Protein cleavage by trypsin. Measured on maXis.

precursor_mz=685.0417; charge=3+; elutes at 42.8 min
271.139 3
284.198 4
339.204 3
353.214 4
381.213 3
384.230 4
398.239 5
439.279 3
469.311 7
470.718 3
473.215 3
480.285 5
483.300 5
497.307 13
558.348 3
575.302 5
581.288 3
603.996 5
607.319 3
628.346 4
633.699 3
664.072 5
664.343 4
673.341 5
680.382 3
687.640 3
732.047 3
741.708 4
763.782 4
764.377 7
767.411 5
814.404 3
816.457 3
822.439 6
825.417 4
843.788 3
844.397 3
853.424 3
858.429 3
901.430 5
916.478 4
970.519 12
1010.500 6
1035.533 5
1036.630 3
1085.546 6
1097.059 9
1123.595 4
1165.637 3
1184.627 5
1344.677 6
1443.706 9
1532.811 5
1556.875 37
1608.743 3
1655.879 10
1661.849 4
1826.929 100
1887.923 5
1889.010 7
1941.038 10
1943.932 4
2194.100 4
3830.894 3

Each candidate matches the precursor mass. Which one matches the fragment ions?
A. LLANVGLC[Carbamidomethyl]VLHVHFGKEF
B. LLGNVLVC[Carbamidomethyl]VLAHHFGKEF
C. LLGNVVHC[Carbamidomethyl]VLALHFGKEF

Candidate B, LLGNVLVC[Carbamidomethyl]VLAHHFGKEF.

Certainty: 99%
Marked peaks:
mz,ion
1826.929,y16
497.307,b5
970.519,y17^2
1655.879,y14
1443.706,y12
764.377,y6
469.311,a5
1344.677,y11
1085.546,y9
480.285,b5-17
901.430,y7
1184.627,y10
398.239,b4
284.198,b3
381.213,b4-17
271.139,GNV internal